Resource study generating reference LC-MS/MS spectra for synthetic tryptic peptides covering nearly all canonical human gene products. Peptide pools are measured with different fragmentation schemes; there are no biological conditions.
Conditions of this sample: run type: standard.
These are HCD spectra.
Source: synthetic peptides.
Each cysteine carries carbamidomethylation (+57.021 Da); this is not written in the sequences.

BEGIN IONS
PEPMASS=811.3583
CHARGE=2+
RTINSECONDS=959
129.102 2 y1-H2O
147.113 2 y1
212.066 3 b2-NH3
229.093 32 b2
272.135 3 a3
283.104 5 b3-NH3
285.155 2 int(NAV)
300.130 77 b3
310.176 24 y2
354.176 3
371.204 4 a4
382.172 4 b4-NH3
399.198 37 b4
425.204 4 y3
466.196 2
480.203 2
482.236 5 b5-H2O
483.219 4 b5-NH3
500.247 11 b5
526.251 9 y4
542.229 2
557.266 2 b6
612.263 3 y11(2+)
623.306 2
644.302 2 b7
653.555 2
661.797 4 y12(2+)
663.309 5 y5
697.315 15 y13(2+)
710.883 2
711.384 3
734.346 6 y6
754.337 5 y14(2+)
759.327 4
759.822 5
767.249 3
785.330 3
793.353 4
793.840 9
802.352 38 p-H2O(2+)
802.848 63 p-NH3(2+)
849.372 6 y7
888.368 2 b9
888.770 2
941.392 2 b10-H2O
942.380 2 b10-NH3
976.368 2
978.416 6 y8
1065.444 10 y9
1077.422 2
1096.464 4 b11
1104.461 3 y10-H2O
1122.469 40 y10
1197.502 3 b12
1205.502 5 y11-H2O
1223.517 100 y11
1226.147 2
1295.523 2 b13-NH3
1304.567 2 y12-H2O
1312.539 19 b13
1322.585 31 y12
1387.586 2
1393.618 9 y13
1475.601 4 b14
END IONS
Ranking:
  NNAVTGSEDAHTDYK | 99%
Mods: none
Formula: C66H100N20O28
Theoretical neutral mass: 1620.7016 Da
Mass error: +0.3 ppm
Backbone bonds with an ion: 14 of 14